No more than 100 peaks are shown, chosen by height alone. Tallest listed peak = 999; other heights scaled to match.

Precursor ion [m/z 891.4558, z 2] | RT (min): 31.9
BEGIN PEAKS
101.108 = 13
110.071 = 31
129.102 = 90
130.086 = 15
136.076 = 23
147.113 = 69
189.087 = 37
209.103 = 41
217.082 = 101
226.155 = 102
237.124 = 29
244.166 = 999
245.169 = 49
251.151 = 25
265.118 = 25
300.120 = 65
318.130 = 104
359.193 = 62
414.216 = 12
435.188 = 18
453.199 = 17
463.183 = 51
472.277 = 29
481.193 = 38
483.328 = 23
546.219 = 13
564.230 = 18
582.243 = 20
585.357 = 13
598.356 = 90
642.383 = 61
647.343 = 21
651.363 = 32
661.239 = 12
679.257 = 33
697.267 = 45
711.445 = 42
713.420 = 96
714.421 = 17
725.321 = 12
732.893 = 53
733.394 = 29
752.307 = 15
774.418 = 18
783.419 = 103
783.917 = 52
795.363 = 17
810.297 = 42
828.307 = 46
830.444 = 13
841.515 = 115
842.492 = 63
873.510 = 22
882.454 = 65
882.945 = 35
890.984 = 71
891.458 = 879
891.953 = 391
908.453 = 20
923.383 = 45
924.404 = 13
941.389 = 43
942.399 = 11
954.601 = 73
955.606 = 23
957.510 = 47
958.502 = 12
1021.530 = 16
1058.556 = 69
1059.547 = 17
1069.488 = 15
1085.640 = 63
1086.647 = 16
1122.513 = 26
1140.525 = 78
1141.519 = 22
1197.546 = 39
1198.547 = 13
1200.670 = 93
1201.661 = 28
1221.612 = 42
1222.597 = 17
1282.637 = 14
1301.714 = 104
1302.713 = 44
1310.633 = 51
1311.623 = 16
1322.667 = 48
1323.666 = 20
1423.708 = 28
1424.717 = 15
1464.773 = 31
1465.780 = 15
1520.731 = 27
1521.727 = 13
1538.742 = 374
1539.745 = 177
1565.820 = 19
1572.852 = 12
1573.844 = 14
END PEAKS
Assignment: SETYTDMLKAGIIDPK
Confidence: very strong
Not ruled out: none in contention
Theoretical neutral mass: 1780.8917 Da
Mass error: +3.0 ppm
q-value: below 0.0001
Protein match: Chaperonin GroEL (groEL, F0RCC5)
Residues: 482-497
Order not fixed by the main ion series: S1-E2
Fragment annotation:
K immonium: 101.108
y1-H2O: 129.102
y1-NH3: 130.086
Y immonium: 136.076
y1: 147.113
a2: 189.087
b2: 217.082
y2-H2O: 226.155
TY-CO internal: 237.124
y2: 244.166
y2 M+1: 245.169
TY internal: 265.118
b3-H2O: 300.120
b3: 318.130
y3: 359.193
a4: 453.199
b4-H2O: 463.183
y4: 472.277
b4: 481.193
b5-H2O: 564.230
b5: 582.243
y5: 585.357
y6: 642.383
y12++: 651.363
b6-H2O: 679.257
b6: 697.267
y7: 713.420
y7 M+1: 714.421
y13++: 732.893
y13++ M+1: 733.394
y14-H2O++: 774.418
y14++: 783.419
y14++ M+1: 783.917
b7-H2O: 810.297
b7: 828.307
y8: 841.515
parent-H2O++: 882.454
parent-NH3++: 882.945
parent++: 891.458
parent++ M+1: 891.953
b8-H2O: 923.383
b8: 941.389
b8 M+1: 942.399
y9: 954.601
y9 M+1: 955.606
b9: 1069.488
y10: 1085.640
y10 M+1: 1086.647
b10-H2O: 1122.513
b10: 1140.525
b10 M+1: 1141.519
b11: 1197.546
b11 M+1: 1198.547
y11: 1200.670
a12: 1282.637
y12: 1301.714
y12 M+1: 1302.713
b12: 1310.633
b13: 1423.708
b13 M+1: 1424.717
y13: 1464.773
y13 M+1: 1465.780
b14-H2O: 1520.731
b14-H2O M+1: 1521.727
b14: 1538.742
b14 M+1: 1539.745
y14: 1565.820

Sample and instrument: Species listed for the study: Cellulophaga lytica and Pseudosulfitobacter pseudonitzschiae. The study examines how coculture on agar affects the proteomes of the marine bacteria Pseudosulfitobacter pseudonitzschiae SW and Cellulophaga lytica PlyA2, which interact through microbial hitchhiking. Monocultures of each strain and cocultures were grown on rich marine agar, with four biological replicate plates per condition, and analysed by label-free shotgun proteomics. Protease: trypsin. Mass spectrometer Orbitrap Exploris 480, fragmentation HCD.